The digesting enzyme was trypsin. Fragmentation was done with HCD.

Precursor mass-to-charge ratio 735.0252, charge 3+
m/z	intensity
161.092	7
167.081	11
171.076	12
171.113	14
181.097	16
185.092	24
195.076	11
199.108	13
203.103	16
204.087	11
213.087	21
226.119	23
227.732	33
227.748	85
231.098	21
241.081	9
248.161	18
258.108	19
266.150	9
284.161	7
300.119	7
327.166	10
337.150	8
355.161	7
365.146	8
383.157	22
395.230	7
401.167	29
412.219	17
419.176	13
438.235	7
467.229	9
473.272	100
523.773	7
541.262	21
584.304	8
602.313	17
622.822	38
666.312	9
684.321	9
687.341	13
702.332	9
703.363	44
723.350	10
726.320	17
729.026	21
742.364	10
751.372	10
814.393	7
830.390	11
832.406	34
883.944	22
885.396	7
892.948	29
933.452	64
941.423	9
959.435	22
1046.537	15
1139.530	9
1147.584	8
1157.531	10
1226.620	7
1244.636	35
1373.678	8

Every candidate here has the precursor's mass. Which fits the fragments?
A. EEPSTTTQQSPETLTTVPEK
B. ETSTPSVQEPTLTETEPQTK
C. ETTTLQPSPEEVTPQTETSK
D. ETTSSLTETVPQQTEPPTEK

Selected: B, ETSTPSVQEPTLTETEPQTK. Matches (b and y ions) = 0 for A, 22 for B, 1 for C and 4 for D.

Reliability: high, 99%
Ions assigned: 167.081 internal PS-H2O | 171.113 internal TP-CO | 181.097 internal TP-H2O | 185.092 internal PS | 199.108 internal TP | 203.103 a2 | 213.087 b2-H2O | 226.119 internal PQ | 231.098 b2 | 248.161 y2 | 258.108 internal QE | 266.150 internal PSV-H2O | 284.161 internal PSV | 300.119 b3-H2O | 327.166 internal PQT | 337.150 internal QEP-H2O | 355.161 internal QEP | 401.167 b4-H2O | 412.219 internal PSVQ | 419.176 b4 | 467.229 y8 2+ | 473.272 y4 | 523.773 y9 2+ | 541.262 internal PSVQE | 584.304 y5-H2O | 602.313 y5 | 622.822 y11 2+ | 684.321 b7-H2O | 687.341 y12 2+ | 702.332 b7 | 703.363 y6 | 729.026 prec-H2O 3+ | 742.364 y13-H2O 2+ | 751.372 y13 2+ | 814.393 y7-H2O | 830.390 b8 | 832.406 y7 | 883.944 y16-H2O 2+ | 892.948 y16 2+ | 933.452 y8 | 941.423 b9-H2O | 959.435 b9 | 1046.537 y9 | 1139.530 b11-H2O | 1147.584 y10 | 1157.531 b11 | 1226.620 y11-H2O | 1244.636 y11 | 1373.678 y12